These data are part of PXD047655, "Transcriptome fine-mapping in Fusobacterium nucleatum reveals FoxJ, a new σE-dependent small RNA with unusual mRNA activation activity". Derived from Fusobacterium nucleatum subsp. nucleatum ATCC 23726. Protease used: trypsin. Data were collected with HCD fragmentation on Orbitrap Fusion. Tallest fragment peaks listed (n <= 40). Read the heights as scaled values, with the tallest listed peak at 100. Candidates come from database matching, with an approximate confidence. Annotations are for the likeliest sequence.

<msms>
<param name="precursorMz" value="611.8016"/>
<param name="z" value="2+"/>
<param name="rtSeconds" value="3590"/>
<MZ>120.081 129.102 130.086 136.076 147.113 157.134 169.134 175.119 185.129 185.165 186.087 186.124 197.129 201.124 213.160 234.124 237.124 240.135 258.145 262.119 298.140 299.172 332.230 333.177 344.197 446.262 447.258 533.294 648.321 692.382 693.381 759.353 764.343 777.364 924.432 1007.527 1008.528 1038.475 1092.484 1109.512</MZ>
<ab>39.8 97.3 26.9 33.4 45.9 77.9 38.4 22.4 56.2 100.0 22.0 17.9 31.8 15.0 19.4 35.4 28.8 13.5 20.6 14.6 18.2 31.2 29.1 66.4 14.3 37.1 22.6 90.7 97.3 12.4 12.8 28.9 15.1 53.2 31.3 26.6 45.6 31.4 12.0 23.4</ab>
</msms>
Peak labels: 648.321 [y6], 129.102 [y1-H2O], 533.294 [y5], 157.134 [a2], 333.177 [y3], 185.129 [b2], 777.364 [y7], 147.113 [y1], 120.081 [imm F], 446.262 [y4], 234.124 [int(NF-CO)], 1038.475 [y9], 924.432 [y8], 299.172 [b3], 759.353 [y7-H2O], 130.086 [y1-NH3], 1109.512 [y10], 186.087 [int(AN)], 258.145 [y2-H2O], 201.124 [int(SI)], 262.119 [int(NF)], 1092.484 [y10-NH3]
Candidate: IANFEN[Deamidated]SIGEK (99%)
Share of listed intensity explained: 66%
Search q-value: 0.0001
Protein match: N-acetylmuramoyl-L-alanine amidase (amiD3, D5RBU0)
Precursor neutral mass: 1221.589 Da
Residues the ladder does not order: G9-E10